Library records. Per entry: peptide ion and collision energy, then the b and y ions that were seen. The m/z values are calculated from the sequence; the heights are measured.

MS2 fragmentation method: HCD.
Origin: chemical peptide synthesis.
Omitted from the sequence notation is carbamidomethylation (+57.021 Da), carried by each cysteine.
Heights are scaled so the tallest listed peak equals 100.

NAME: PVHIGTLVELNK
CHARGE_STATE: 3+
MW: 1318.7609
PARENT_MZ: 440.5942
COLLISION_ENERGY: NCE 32
131.081 1 "y2++"
147.113 24 "y1"
167.597 2 "b3++"
197.128 11 "b2"
224.139 4 "b4++"
252.650 14 "b5++"
261.156 75 "y2"
301.679 7 "y5++"
303.174 21 "b6++"
334.187 69 "b3"
358.221 3 "y6++"
359.716 5 "b7++"
374.240 54 "y3"
447.271 22 "b4"
503.282 100 "y4"
504.293 45 "b5"
530.313 2 "b10++"
562.327 3 "y10++"
587.335 62 "b11++"
602.351 79 "y5"
605.341 60 "b6"
715.435 14 "y6"
718.425 35 "b7"
816.483 5 "y7"
817.493 8 "b8"
873.504 6 "y8"
946.536 5 "b9"
986.588 2 "y9"
$$$$

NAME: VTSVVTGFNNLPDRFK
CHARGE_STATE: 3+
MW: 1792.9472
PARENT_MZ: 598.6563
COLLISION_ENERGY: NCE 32
147.113 5 "y1"
201.123 62 "b2"
225.645 1 "y3++"
288.155 15 "b3"
294.181 5 "y2"
331.685 5 "y5++"
387.224 13 "b4"
388.227 4 "y6++"
445.248 1 "y7++"
450.282 22 "y3"
486.292 1 "b5"
502.270 5 "y8++"
565.309 4 "y4"
575.804 7 "y9++"
604.315 25 "y10++"
644.361 9 "b7"
654.838 59 "y11++"
662.362 100 "y5"
704.373 54 "y12++"
753.907 10 "y13++"
775.446 13 "y6"
791.430 1 "b8"
797.423 37 "y14++"
847.947 15 "y15++"
889.489 11 "y7"
905.473 1 "b9"
1003.532 14 "y8"
1150.600 5 "y9"
1207.622 18 "y10"
1308.670 19 "y11"
1407.738 5 "y12"
$$$$

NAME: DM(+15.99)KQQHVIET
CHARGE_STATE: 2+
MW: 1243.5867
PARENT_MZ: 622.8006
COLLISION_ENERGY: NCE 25
120.066 5 "y1"
249.108 13 "y2"
263.070 12 "b2"
362.192 12 "y3"
392.674 7 "b6++"
442.208 42 "b7++"
461.261 4 "y4"
491.769 7 "y8++"
498.750 59 "b8++"
519.223 4 "b4"
563.271 100 "b9++"
565.287 33 "y9++"
598.320 10 "y5"
647.282 4 "b5"
784.341 12 "b6"
854.437 6 "y7"
883.409 32 "b7"
982.532 13 "y8"
996.493 28 "b8"
$$$$

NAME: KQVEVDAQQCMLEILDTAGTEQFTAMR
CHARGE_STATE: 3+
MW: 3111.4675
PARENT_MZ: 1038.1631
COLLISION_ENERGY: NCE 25
175.119 10 "y1"
377.197 12 "y3"
478.244 10 "y4"
593.780 10 "b10++"
659.300 14 "b11++"
699.367 9 "b6"
753.371 18 "y6"
780.363 41 "b13++"
836.905 42 "b14++"
882.414 24 "y7"
893.447 21 "b15++"
950.961 9 "b16++"
983.461 29 "y8"
1001.485 11 "b17++"
1040.483 100 "y9"
1111.520 37 "y10"
1212.568 33 "y11"
1317.593 10 "b11"
1327.595 49 "y12"
1430.677 13 "b12"
1440.679 27 "y13"
1559.719 16 "b13"
$$$$

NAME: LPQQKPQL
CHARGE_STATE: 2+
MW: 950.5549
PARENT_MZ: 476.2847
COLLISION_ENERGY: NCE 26
132.102 1 "y1"
211.144 5 "b2"
260.160 1 "y2"
339.203 1 "b3"
357.213 4 "y3"
371.216 3 "y6++"
410.737 2 "b7++"
419.743 100 "y7++"
467.261 1 "b4"
485.308 3 "y4"
595.356 2 "b5"
613.367 6 "y5"
692.409 1 "b6"
741.425 10 "y6"
820.468 1 "b7"
838.478 6 "y7"
$$$$

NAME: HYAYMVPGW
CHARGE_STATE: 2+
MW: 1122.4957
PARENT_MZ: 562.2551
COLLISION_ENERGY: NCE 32
205.097 100 "y1"
262.119 9 "y2"
301.130 5 "b2"
359.171 21 "y3"
372.167 3 "b3"
535.230 5 "b4"
666.270 8 "b5"
765.339 6 "b6"
$$$$

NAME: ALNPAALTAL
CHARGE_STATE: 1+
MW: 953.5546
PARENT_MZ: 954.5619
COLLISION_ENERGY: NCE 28
185.128 20 "b2"
299.171 56 "b3"
304.187 8 "y3"
396.224 15 "b4"
467.261 57 "b5"
538.298 100 "b6"
651.382 43 "b7"
656.398 48 "y7"
752.430 21 "b8"
823.467 13 "b9"
$$$$